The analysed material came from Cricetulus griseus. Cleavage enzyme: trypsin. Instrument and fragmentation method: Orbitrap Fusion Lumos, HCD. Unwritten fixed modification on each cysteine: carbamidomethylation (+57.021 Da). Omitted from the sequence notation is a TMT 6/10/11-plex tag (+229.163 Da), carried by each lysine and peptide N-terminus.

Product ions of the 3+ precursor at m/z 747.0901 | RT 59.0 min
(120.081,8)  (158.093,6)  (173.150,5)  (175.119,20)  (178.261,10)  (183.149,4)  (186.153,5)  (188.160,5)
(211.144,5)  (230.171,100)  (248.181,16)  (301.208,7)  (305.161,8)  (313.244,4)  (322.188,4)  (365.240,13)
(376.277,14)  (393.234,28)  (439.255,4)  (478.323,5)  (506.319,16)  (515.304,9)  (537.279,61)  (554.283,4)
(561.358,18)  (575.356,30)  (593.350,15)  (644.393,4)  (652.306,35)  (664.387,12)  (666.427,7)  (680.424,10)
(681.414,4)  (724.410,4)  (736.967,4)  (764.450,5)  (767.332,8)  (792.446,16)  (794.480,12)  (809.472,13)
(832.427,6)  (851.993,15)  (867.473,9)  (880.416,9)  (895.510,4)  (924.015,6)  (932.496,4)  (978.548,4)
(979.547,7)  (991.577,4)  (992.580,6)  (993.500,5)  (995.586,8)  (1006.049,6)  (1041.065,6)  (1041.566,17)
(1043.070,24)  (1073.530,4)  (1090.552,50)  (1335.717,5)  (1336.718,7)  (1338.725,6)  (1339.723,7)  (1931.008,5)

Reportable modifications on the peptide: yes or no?
No reportable modification.

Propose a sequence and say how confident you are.
YLSAQKPLLDDSQFR (very strong, 99%)

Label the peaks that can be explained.
m/z 120.081: immonium F
m/z 158.093: y1-NH3
m/z 175.119: y1
m/z 183.149: int. PL-CO
m/z 211.144: int. PL
m/z 230.171: tag ion
m/z 305.161: y2-NH3
m/z 322.188: y2
m/z 365.240: a1
m/z 393.234: b1
m/z 439.255: int. PLLD
m/z 478.323: a2
m/z 506.319: b2
m/z 537.279: y4
m/z 554.283: int. PLLDD
m/z 575.356: b6²⁺
m/z 593.350: b3
m/z 644.393: int. SAQK
m/z 652.306: y5
m/z 664.387: b4
m/z 680.424: b8²⁺
m/z 724.410: y10²⁺
m/z 736.967: b9²⁺
m/z 764.450: a5
m/z 767.332: y6
m/z 792.446: b5
m/z 794.480: b10²⁺
m/z 851.993: b11²⁺
m/z 867.473: y13²⁺
m/z 880.416: y7
m/z 895.510: b12²⁺
m/z 924.015: y14²⁺
m/z 993.500: y8
m/z 1073.530: y9-NH3
m/z 1090.552: y9

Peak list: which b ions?
b1, b2, b3, b4, b5, b6, b8, b9, b10, b11 and b12.

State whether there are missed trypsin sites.
It has none.